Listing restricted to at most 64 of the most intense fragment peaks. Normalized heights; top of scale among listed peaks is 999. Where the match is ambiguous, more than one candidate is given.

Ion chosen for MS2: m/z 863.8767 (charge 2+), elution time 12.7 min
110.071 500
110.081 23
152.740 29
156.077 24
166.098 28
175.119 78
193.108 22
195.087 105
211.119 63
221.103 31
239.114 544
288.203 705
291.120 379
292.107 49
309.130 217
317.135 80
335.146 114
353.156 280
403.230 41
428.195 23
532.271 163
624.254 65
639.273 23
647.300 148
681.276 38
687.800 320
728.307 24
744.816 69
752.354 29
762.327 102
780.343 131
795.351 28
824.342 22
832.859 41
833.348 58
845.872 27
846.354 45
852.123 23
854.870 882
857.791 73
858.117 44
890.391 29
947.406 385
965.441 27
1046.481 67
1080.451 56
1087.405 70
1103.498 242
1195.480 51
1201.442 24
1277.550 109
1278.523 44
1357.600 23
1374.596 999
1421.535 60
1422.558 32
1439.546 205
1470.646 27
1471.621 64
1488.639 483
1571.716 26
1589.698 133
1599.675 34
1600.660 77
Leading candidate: HTNPC[+71.0371]GVGQDDEDLR - 90%
Modifications: propionamide on C5; Calculated mass: 1725.7377 Da; Precursor mass error: +0.7 ppm; Share of listed intensity explained: 81%; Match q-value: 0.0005; Source protein: Bifunctional purine biosynthesis protein PurH (purH, B2URE6); Location: 270-284; Protein's organism: Akkermansia muciniphila; Measured neutral mass: 1725.739 Da
Peak assignments:
110.071 500 immonium H
110.081 23 unassigned
152.740 29 unassigned
156.077 24 unassigned
166.098 28 unassigned
175.119 78 y1+
193.108 22 unassigned
195.087 105 unassigned
211.119 63 a2+
221.103 31 b2-H2O+
239.114 544 b2+
288.203 705 y2+
291.120 379 unassigned
292.107 49 unassigned
309.130 217 unassigned
317.135 80 unassigned
335.146 114 b3-H2O+
353.156 280 b3+
403.230 41 y3+
428.195 23 internal PC[+71.0371]GV
532.271 163 y4+
624.254 65 b5+
639.273 23 y11++
647.300 148 y5+
681.276 38 b6+
687.800 320 y12++
728.307 24 unassigned
744.816 69 y13++
752.354 29 a7+
762.327 102 y6+
780.343 131 b7+
795.351 28 y14++
824.342 22 unassigned
832.859 41 unassigned
833.348 58 unassigned
845.872 27 unassigned
846.354 45 unassigned
852.123 23 unassigned
854.870 882 precursor-H2O++
857.791 73 unassigned
858.117 44 unassigned
890.391 29 y7+
947.406 385 y8+
965.441 27 unassigned
1046.481 67 y9+
1080.451 56 b10+
1087.405 70 unassigned
1103.498 242 y10+
1195.480 51 b11+
1201.442 24 unassigned
1277.550 109 y11+
1278.523 44 unassigned
1357.600 23 unassigned
1374.596 999 y12+
1421.535 60 b13-H2O+
1422.558 32 unassigned
1439.546 205 b13+
1470.646 27 unassigned
1471.621 64 y13-NH3+
1488.639 483 y13+
1571.716 26 unassigned
1589.698 133 y14+
1599.675 34 unassigned
1600.660 77 unassigned

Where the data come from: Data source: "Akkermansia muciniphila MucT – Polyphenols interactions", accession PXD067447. The origin of the sample is Akkermansia muciniphila ATCC BAA-835. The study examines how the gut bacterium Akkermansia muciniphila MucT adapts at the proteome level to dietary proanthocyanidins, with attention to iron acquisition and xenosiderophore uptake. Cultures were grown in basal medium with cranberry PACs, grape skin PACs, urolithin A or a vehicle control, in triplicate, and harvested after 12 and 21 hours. The sample: strain: MucT (ATCC BAA-835); material: cells; medium: basal medium; treatment: vehicle control; time: 12 h. Proteolytic enzyme: trypsin. Recorded with HCD fragmentation (instrument: Orbitrap Exploris 480).